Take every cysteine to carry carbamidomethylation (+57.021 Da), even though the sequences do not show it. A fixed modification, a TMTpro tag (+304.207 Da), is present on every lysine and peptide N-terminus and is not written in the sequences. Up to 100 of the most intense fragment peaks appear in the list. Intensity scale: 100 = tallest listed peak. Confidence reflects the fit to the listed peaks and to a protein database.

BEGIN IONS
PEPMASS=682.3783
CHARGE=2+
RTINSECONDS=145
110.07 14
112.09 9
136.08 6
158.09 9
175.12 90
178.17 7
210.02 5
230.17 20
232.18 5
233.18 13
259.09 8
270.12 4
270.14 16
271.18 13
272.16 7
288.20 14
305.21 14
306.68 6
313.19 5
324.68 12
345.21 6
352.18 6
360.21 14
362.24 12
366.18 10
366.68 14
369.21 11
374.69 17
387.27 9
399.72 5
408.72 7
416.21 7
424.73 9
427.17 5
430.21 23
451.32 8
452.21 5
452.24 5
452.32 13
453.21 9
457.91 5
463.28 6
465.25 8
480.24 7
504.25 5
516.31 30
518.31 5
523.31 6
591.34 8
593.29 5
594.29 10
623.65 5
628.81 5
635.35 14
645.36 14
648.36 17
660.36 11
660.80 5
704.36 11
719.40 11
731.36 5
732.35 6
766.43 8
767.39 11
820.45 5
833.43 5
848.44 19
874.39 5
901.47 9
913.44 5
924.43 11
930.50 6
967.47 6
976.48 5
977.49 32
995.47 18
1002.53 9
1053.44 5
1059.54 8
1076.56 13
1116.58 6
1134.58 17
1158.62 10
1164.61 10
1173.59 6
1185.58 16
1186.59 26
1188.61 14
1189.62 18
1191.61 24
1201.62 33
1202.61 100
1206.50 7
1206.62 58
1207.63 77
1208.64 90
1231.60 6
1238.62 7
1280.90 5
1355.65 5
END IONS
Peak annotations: 175.12 (y1); 288.20 (y2); 387.27 (y3); 516.31 (y4); 645.36 (y5); 901.47 (y8); 1002.53 (y9); 362.24 (b1); 463.28 (b2); 591.34 (b3); 648.36 (b4); 719.40 (b5); 848.44 (b6); 977.49 (b7); 1076.56 (b8); 1189.62 (b9); 158.09 (y1-17); 271.18 (y2-17); 1059.54 (b8-17); 820.45 (a6); 112.09 (immonium R-17); 305.21 (cleaved tag)
Best candidate: GTQGAEEVLR
Posterior probability: 99%
Formula: C51[13C]7H99N15[15N]2O20
Theoretical neutral mass: 1362.7428 Da
Precursor error: -0.5 ppm
Intensity explained: 27%
Protein: Plectin (PLEC, Q15149)
Residues: 1234-1243
Order not fixed by the main ion series: none

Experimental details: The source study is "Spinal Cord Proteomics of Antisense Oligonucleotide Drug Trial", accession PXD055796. organism=Homo sapiens. Sample conditions: run type: fraction series; material: spinal cord tissue; extract: high-pH reversed-phase peptide fraction; fraction: 55. Digest: trypsin. Recorded with HCD fragmentation (instrument: Orbitrap Astral).